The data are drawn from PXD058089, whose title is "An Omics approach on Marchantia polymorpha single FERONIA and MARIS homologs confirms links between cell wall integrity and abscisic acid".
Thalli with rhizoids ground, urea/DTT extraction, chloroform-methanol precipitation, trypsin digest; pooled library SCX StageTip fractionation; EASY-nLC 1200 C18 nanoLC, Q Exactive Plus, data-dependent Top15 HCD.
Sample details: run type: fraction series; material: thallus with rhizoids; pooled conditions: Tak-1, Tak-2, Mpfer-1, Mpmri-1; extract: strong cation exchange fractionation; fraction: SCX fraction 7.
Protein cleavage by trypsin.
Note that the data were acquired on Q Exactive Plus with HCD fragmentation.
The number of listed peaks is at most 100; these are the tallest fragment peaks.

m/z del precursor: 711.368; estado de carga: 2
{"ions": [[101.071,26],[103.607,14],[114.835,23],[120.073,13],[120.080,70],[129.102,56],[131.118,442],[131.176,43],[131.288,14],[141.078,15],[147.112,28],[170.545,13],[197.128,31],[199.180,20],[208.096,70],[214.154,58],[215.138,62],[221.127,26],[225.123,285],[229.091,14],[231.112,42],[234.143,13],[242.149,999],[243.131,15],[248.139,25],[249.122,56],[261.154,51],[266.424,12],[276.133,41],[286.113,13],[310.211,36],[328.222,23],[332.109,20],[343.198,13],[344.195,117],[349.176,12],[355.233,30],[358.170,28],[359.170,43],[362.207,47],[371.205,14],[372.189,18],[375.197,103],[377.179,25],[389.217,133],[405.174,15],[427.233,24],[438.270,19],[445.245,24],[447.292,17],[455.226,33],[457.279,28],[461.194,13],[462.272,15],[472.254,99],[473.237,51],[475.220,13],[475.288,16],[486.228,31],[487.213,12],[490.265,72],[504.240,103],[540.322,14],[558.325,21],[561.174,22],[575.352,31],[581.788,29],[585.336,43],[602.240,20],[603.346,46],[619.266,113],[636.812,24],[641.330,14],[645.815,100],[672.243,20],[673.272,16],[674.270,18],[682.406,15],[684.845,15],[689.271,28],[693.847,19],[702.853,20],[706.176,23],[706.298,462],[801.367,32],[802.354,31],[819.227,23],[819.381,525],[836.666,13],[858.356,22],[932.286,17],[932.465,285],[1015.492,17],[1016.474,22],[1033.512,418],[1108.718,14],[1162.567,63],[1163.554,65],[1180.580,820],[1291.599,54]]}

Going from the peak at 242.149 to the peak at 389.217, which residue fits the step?
The match is phenylalanine (F): gap 147.068, residue mass 147.068.

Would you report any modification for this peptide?
No reportable modification.

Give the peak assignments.
147.11: y1 +K, 261.15: y2 +N, 375.20: y3 +N, 504.24: y4 +E, 619.27: y5 +D, 706.30: y6 +S, 819.38: y7 +L, 932.47: y8 +L, 1033.51: y9 +T, 1180.58: y10 +F, 242.15: b2 +LQ, 389.22: b3 +F, 490.27: b4 +T, 603.35: b5 +L, 129.10: y1-H2O, 358.17: y3-NH3, 486.23: y4-H2O, 487.21: y4-NH3, 602.24: y5-NH3, 689.27: y6-NH3, 801.37: y7-H2O, 802.35: y7-NH3, 1162.57: y10-H2O, 1163.55: y10-NH3, 581.79: y10-H2O^2, 645.82: y11-H2O^2, 225.12: b2-NH3, 371.21: b3-H2O, 372.19: b3-NH3, 472.25: b4-H2O, 473.24: b4-NH3, 585.34: b5-H2O, 214.15: a2, 462.27: a4, 575.35: a5, 702.85: parent-NH3^2, 197.13: internal TL-H2O, 215.14: internal TL, 221.13: internal FT-CO, 229.09: internal NN, 231.11: internal FT-H2O, 248.14: internal QF-CO, 249.12: internal FT, 276.13: internal QF, 310.21: internal TLL-H2O, 328.22: internal TLL, 332.11: internal SDE, 344.20: internal FTL-H2O, 359.17: internal QFT-H2O, 362.21: internal FTL, 377.18: internal QFT, 475.29: internal FTLL, 101.07: immonium Q, 120.08: immonium F

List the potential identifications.
LQFTLLSDENNK
Confidence in the match: confident, 99%

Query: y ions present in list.
y1, y2, y3, y4, y5, y6, y7, y8, y9 and y10.